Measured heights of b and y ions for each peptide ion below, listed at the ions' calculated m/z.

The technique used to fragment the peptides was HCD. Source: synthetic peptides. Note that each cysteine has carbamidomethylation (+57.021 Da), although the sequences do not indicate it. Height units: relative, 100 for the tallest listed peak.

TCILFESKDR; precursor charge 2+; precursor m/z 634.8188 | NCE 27
175.119=4.0 [y1]
262.086=19.5 [b2]
290.146=1.2 [y2]
375.170=13.8 [b3]
391.196=0.9 [y6++]
418.241=0.9 [y3]
447.738=0.8 [y7++]
488.254=4.0 [b4]
504.280=4.5 [y8++]
505.273=4.1 [y4]
584.295=4.7 [y9++]
634.315=21.9 [y5]
635.322=100.0 [b5]
764.365=0.7 [b6]
781.384=19.3 [y6]
894.468=20.6 [y7]
1007.552=15.8 [y8]
1094.519=2.3 [b9]

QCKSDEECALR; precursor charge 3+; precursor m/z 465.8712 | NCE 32
175.119=40.9 [y1]
260.139=7.6 [y4++]
288.203=29.7 [y2]
289.096=2.7 [b2]
359.240=68.7 [y3]
439.171=1.5 [b7++]
504.223=1.4 [b4]
519.271=100.0 [y4]
554.259=7.2 [y9++]
619.250=1.3 [b5]
634.274=4.1 [y10++]
648.313=28.0 [y5]
748.293=1.4 [b6]
777.356=7.9 [y6]
892.383=2.5 [y7]
979.415=10.1 [y8]

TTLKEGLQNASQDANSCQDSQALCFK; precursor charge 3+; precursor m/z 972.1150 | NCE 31
147.113=18.6 [y1]
203.103=19.7 [b2]
294.181=44.1 [y2]
316.187=2.3 [b3]
372.219=0.8 [b7++]
444.282=6.6 [b4]
454.212=100.0 [y3]
493.269=9.1 [b9++]
528.788=7.6 [b10++]
548.758=1.4 [y9++]
567.296=40.0 [y4]
572.304=2.5 [b11++]
573.324=13.5 [b5]
628.774=3.4 [y10++]
630.346=7.1 [b6]
636.333=0.9 [b12++]
638.333=41.1 [y5]
693.847=3.4 [b13++]
729.365=1.5 [b14++]
743.430=14.2 [b7]
766.392=12.4 [y6]
829.903=2.5 [b16++]
853.424=30.8 [y7]
871.488=14.9 [b8]
968.451=28.4 [y8]
985.531=8.1 [b9]
1056.568=10.4 [b10]
1096.509=16.9 [y9]
1143.600=4.9 [b11]
1256.540=14.9 [y10]
1271.659=3.0 [b12]
1343.572=19.2 [y11]
1386.686=4.3 [b13]
1457.615=11.4 [y12]
1528.652=4.5 [y13]
1571.766=2.3 [b15]
1643.679=4.2 [y14]
1858.769=1.2 [y16]

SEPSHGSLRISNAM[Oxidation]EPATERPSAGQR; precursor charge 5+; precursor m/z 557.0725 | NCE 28
175.119=1.1 [y1]
217.082=17.7 [b2]
314.135=0.6 [b3]
358.188=0.3 [y10+++]
384.532=3.0 [b11+++]
386.215=2.0 [y7++]
390.539=28.1 [y11+++]
422.546=0.8 [b12+++]
433.553=0.3 [y12+++]
446.225=3.0 [b13+++]
450.736=2.2 [y8++]
482.565=0.8 [y13+++]
495.237=2.0 [b14+++]
501.260=19.1 [y9++]
506.244=0.8 [y14+++]
536.778=14.4 [y10++]
538.251=1.5 [b15+++]
544.258=1.9 [y15+++]
576.294=3.7 [b11++]
585.305=100.0 [y11++]
615.321=1.9 [y6]
633.315=13.7 [b12++]
649.826=16.9 [y12++]
668.834=36.7 [b13++]
723.344=1.5 [y13++]
729.703=0.7 [y20+++]
742.352=12.6 [b14++]
748.710=5.3 [y21+++]
794.396=1.8 [y22+++]
806.873=10.8 [b15++]
823.407=1.4 [y23+++]

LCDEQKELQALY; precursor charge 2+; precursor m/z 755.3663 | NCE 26
182.081=17.1 [y1]
274.122=22.8 [b2]
295.165=31.1 [y2]
366.202=5.9 [y3]
389.149=8.3 [b3]
452.197=3.2 [b7++]
494.261=4.3 [y4]
508.740=5.3 [b8++]
518.192=8.3 [b4]
572.769=41.7 [b9++]
608.287=100.0 [b10++]
646.250=18.2 [b5]
664.829=14.8 [b11++]
698.824=0.9 [y11++]
774.345=5.6 [b6]
864.483=5.8 [y7]
903.388=10.6 [b7]
992.541=2.8 [y8]
1016.472=18.4 [b8]
1121.584=1.9 [y9]
1144.530=17.7 [b9]
1215.567=34.7 [b10]
1236.611=11.2 [y10]
1328.651=4.0 [b11]
1396.641=0.6 [y11]

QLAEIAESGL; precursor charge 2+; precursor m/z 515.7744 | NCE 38
132.102=100.0 [y1]
189.123=63.1 [y2]
242.150=28.1 [b2]
276.155=11.5 [y3]
313.187=12.9 [b3]
442.230=30.2 [b4]
555.314=13.4 [b5]

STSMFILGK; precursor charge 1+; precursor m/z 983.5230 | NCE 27
317.218=100.0 [y3]
430.302=52.8 [y4]
554.228=83.7 [b5]
577.371=49.3 [y5]
667.312=65.5 [b6]
708.411=36.3 [y6]
780.396=36.2 [b7]

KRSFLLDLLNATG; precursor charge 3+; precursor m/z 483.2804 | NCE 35
177.087=74.9 [y2]
248.124=2.9 [y3]
260.156=2.3 [b4++]
285.203=2.5 [b2]
316.698=12.5 [b5++]
372.235=0.8 [b3]
373.240=12.9 [b6++]
430.753=69.7 [b7++]
487.295=100.0 [b8++]
519.304=8.3 [b4]
543.837=42.7 [b9++]
600.859=50.0 [b10++]
632.388=35.5 [b5]
636.377=25.7 [b11++]
745.472=17.1 [b6]
860.499=39.7 [b7]
973.583=31.4 [b8]
1086.667=7.7 [b9]
1200.710=1.1 [b10]

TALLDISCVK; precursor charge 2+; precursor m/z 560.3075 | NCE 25
147.113=4.2 [y1]
173.092=57.0 [b2]
246.181=1.6 [y2]
286.176=60.6 [b3]
399.260=13.0 [b4]
406.212=6.5 [y3]
417.723=2.4 [y7++]
474.265=31.7 [y8++]
493.244=21.8 [y4]
509.784=2.4 [y9++]
514.287=9.4 [b5]
606.328=21.1 [y5]
627.371=2.7 [b6]
714.403=1.7 [b7]
721.355=100.0 [y6]
834.439=85.6 [y7]
947.523=58.1 [y8]
973.502=1.2 [b9]
1018.560=3.0 [y9]